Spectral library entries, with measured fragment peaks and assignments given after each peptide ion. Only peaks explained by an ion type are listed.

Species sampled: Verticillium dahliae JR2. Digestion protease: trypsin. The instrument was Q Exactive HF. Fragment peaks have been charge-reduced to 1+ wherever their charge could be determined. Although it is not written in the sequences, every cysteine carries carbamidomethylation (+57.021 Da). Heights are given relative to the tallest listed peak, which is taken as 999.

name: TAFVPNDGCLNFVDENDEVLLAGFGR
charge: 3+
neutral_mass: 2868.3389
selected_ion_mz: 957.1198
mz: [215.115, 219.149, 230.077, 232.140, 245.076, 247.144, 262.119, 320.160, 327.131, 341.109, 344.145, 359.120, 362.176, 379.208, 384.152, 391.233, 419.229, 436.230, 474.146, 507.267, 544.181, 620.351, 733.435, 832.503, 961.542, 1057.473, 1075.478, 1076.576, 1189.515, 1190.603, 1302.631, 1319.651, 1336.584, 1417.648, 1434.682, 1533.775, 1680.813, 1794.849]
y: [36, 126, 23, 128, 63, 43, 19, 999, 82, 39, 24, 87, 17, 92, 19, 144, 235, 647, 60, 679, 44, 531, 671, 258, 197, 16, 18, 103, 55, 171, 22, 74, 73, 105, 574, 70, 20, 17]
assignment: ["y2-NH3", "int(FV-CO)", "int(ND)", "y2", "int(DE)", "int(FV)", "int(NF)", "b3", "int(PND)", "int(DEN-H2O)", "int(VDE)", "int(DEN)", "y3-NH3", "y3", "int(PNDG)", "a4", "b4", "y4", "int(DEND)", "y5", "int(PNDGC)", "y6", "y7", "y8", "y9", "b10-H2O", "b10", "y10", "b11", "y11", "y12-NH3", "y12", "b12", "b13-H2O", "y13", "y14", "y15", "y16"]
Confidence: 0.99

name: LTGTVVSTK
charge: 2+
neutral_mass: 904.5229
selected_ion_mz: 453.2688
mz: [72.082, 74.061, 84.081, 86.097, 129.102, 130.086, 147.113, 159.077, 187.144, 197.129, 215.139, 230.151, 248.160, 254.149, 335.194, 355.198, 387.724, 434.261, 533.330, 634.374, 673.384, 691.399, 774.431, 792.446]
y: [121, 58, 76, 999, 151, 46, 104, 25, 567, 49, 281, 21, 67, 25, 223, 19, 25, 155, 76, 16, 55, 572, 52, 286]
assignment: ["V immonium", "T immonium", "K-NH3 immonium", "L/I immonium", "y1-H2O", "y1-NH3", "y1", "int(TG)", "a2", "b2-H2O", "b2", "y2-H2O", "y2", "b3-H2O", "y3", "b4-H2O", "y8-H2O++", "y4", "y5", "y6", "y7-H2O", "y7", "y8-H2O", "y8"]
Confidence: 0.99